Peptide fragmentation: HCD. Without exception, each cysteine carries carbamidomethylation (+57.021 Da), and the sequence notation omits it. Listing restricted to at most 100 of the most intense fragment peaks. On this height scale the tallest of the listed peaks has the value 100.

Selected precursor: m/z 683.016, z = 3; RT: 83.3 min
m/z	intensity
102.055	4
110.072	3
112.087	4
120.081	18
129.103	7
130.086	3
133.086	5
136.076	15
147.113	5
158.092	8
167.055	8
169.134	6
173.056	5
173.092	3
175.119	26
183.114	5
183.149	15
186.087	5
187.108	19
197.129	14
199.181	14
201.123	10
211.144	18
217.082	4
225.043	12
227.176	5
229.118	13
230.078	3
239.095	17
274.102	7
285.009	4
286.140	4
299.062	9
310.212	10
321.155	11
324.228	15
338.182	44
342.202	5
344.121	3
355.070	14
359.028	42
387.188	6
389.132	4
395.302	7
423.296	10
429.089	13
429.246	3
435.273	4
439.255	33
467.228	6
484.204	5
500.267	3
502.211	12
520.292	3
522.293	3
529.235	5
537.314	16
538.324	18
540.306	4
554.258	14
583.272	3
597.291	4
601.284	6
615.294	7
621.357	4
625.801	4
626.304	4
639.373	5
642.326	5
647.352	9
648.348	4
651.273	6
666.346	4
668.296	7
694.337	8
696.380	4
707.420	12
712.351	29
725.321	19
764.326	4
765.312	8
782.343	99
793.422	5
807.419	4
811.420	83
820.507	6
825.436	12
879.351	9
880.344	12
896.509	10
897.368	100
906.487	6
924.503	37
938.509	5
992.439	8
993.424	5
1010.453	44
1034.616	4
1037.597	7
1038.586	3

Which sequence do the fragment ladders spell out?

The precursor appears at m/z 683.016 with charge 3+; its neutral mass is 2046.026 Da.

With water plus a proton (19.018) as the starting point, the y ladder from the C-terminus reads:
y1 175.119: +156.101 = R
y2 338.182: +163.063 = Y
y3 467.228: +129.046 = E
y4 554.258: +87.030 = S
y5 668.296: +114.038 = N
y6 725.321: +57.025 = G
y7 782.343: +57.022 = G
y8 897.368: +115.025 = D
y9 1010.453: +113.085 = L/I
The last y ion falls 1036.58 short of MH+, which corresponds to a stretch that the mass alone does not identify

Start at 1.007 (a proton) and follow the b series from the N-terminus:
b2 197.129: +196.122 = maybe P + V; order not shown
b3 310.212: +113.083 = L/I
b4 423.296: +113.084 = L/I
b5 538.324: +115.028 = D
b6 639.373: +101.049 = T
b8 811.420: +172.047 = maybe D + G; order not shown
b9 924.503: +113.083 = L/I
b10 1037.597: +113.094 = L/I

Combined: (196.122 Da)LLDT(172.047 Da)LLLDGGNSEYR. These steps give only the mass of each gap. Read L as L or I.

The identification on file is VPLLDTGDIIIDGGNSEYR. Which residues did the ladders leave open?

VP accounts for the 196.122 gap (calc. 196.121).
GD accounts for the 172.047 gap (calc. 172.048).
Total: 2046.027 Da calculated, 2046.026 Da from the precursor.

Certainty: almost certain
What each peak is: 102.055: E immonium | 112.087: R-17 immonium | 136.076: Y immonium | 158.092: y1-17 | 169.134: a2 | 173.056: GD internal | 175.119: y1 | 183.149: PL-28 internal | 197.129: b2 | 199.181: LL-28 internal | 201.123: LD-28 internal | 211.144: PL internal | 217.082: DT internal | 227.176: LL internal | 229.118: LD internal | 230.078: DGG internal | 274.102: DTG internal | 286.140: GDI internal | 310.212: b3 | 321.155: y2-17 | 324.228: PLL internal | 338.182: y2 | 342.202: LLD internal | 344.121: DGGN internal | 387.188: LDTG internal | 389.132: DTGD internal | 395.302: a4 | 423.296: b4 | 439.255: PLLD internal | 467.228: y3 | 538.324: b5 | 540.306: PLLDT internal | 554.258: y4 | 621.357: b6-18 | 639.373: b6 | 651.273: y5-17 | 668.296: y5 | 725.321: y6 | 764.326: y7-18 | 765.312: y7-17 | 782.343: y7 | 811.420: b8 | 879.351: y8-18 | 880.344: y8-17 | 896.509: a9 | 897.368: y8 | 906.487: b9-18 | 924.503: b9 | 992.439: y9-18 | 993.424: y9-17 | 1010.453: y9 | 1037.597: b10